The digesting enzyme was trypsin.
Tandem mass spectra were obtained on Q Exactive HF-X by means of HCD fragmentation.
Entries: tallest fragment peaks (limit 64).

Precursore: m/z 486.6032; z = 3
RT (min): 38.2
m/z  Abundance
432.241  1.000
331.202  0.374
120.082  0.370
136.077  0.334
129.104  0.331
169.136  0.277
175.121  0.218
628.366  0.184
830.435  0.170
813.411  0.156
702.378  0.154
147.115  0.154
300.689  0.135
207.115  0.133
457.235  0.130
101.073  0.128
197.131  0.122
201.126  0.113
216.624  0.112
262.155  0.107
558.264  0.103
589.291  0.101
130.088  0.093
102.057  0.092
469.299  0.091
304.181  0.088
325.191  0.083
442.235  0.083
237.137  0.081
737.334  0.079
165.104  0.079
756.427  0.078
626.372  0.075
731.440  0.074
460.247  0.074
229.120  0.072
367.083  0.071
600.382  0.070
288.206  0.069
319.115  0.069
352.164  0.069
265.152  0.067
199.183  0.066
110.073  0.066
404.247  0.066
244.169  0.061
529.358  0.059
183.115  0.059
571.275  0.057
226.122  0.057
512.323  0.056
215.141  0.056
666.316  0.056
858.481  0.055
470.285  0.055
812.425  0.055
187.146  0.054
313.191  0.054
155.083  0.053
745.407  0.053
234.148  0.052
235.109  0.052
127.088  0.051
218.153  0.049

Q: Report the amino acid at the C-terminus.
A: K, that is, lysine.

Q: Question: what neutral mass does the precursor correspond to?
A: Mass (neutral) 1456.788 Da, computed as (m/z − 1.00728) × 3.

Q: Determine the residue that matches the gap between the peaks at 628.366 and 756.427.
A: The separation is 128.061, consistent with glutamine (Q) at residue mass 128.059.

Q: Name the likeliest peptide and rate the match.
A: RFQPVQIEEPSK (prob. 99%)

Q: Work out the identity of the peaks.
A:
101.07	Q immonium
102.06	E immonium
120.08	F immonium
129.10	y1-H2O
130.09	y1-NH3
147.12	y1
169.14	int(PV-CO)
197.13	int(PV)
216.62	b3++
226.12	int(QP)
234.15	y2
265.15	b4++
304.18	b2
313.19	y3-H2O
325.19	int(QPV)
331.20	y3
404.25	a3
432.24	b3
442.24	y4-H2O
460.25	y4
571.28	y5-H2O
589.29	y5
628.37	b5
702.38	y6
756.43	b6
812.43	y7-H2O
813.41	y7-NH3
830.44	y7